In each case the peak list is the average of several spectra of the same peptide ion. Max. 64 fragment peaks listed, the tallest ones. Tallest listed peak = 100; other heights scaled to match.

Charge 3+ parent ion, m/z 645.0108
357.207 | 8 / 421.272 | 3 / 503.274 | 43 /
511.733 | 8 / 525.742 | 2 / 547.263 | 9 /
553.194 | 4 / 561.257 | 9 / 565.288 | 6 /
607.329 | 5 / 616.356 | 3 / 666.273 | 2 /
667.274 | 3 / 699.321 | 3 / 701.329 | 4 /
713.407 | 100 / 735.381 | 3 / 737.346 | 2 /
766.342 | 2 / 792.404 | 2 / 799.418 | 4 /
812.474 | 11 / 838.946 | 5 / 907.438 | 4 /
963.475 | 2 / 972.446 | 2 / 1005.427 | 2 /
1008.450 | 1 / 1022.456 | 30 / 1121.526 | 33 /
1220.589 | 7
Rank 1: AWVLHQGDDVVPIPGTTK
ID confidence: firm, 99%
Modifications: none | Theoretical neutral mass: 1932.0105 Da | Intensity explained: 83% | Backbone bonds with an ion: 9 of 17
Assigned peaks:
357.207 | 8 [y7++] / 421.272 | 3 [?] / 503.274 | 43 [y5] /
511.733 | 8 [b9++] / 525.742 | 2 [?] / 547.263 | 9 [?] /
553.194 | 4 [?] / 561.257 | 9 [b10++] / 565.288 | 6 [?] /
607.329 | 5 [b5] / 616.356 | 3 [y6] / 666.273 | 2 [?] /
667.274 | 3 [?] / 699.321 | 3 [?] / 701.329 | 4 [?] /
713.407 | 100 [y7] / 735.381 | 3 [b6] / 737.346 | 2 [?] /
766.342 | 2 [?] / 792.404 | 2 [b7] / 799.418 | 4 [?] /
812.474 | 11 [y8] / 838.946 | 5 [?] / 907.438 | 4 [b8] /
963.475 | 2 [?] / 972.446 | 2 [?] / 1005.427 | 2 [b9-NH3] /
1008.450 | 1 [?] / 1022.456 | 30 [b9] / 1121.526 | 33 [b10] /
1220.589 | 7 [b11]

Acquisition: The sample derives from Zea mays. Peptides were fragmented with CID.